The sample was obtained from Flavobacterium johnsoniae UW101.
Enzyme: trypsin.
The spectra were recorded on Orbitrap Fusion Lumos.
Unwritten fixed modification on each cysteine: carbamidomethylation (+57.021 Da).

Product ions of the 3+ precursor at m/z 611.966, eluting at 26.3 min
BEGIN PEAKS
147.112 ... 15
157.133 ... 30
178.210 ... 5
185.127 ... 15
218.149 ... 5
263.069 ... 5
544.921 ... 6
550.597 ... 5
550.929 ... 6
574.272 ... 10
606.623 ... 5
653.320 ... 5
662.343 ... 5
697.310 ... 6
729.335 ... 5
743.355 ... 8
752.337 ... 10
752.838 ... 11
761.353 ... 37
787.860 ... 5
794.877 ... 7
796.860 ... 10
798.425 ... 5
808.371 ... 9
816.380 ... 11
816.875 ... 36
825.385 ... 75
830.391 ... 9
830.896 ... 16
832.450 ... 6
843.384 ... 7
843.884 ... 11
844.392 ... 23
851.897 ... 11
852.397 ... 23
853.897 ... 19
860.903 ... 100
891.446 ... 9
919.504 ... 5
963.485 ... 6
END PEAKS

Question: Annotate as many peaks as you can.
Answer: y1 (147.11); y2 (218.15); y7 (891.45); y10++ (653.32); y12++ (761.35); y13++ (825.39); y14++ (860.90); y14+++ (574.27); b2 (185.13); b12++ (743.36); b14++ (844.39); y12-NH3++ (752.84); y13-H2O++ (816.38); y13-NH3++ (816.88); y14-H2O++ (851.90); y14-NH3++ (852.40); a2 (157.13)

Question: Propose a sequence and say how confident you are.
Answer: LAQSEREEAWREMAK (99%)